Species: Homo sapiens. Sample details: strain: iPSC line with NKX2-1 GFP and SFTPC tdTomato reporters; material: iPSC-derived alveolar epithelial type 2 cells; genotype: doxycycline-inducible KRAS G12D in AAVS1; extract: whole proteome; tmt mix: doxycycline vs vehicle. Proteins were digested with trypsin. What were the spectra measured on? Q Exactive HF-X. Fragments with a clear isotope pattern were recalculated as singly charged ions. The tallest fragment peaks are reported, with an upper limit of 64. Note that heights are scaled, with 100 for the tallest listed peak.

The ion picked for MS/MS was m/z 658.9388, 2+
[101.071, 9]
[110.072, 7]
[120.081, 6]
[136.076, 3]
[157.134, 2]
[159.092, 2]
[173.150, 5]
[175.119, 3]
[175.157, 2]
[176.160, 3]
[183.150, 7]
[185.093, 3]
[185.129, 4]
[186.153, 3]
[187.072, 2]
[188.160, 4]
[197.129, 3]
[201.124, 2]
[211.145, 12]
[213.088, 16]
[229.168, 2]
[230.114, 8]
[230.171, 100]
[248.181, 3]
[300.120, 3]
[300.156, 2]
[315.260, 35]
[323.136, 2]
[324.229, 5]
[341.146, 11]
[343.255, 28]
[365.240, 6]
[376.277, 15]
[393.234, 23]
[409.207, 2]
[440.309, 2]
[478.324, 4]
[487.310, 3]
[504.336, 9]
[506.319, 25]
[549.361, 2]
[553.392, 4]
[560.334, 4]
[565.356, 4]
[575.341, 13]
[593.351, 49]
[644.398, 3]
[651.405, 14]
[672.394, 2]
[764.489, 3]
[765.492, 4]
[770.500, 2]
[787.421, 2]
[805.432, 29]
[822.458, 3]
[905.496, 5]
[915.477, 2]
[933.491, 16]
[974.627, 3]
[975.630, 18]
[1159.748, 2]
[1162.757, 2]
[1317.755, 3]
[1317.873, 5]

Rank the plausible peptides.
  [+229.1629]-IPLIFQK[+229.1629] (0.99)

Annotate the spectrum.
101.071	imm Q
120.081	imm F
230.171	intact tag
315.260	a1+
324.229	int(PLI)
343.255	b1+
376.277	y1+
440.309	b2+
487.310	y2-NH3+
504.336	y2+
553.392	b3+
651.405	y3+
764.489	y4+
974.627	y6+

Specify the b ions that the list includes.
b1, b2 and b3.

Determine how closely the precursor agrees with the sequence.
Calculation gives m/z 658.9389, hence an error of -0.2 ppm.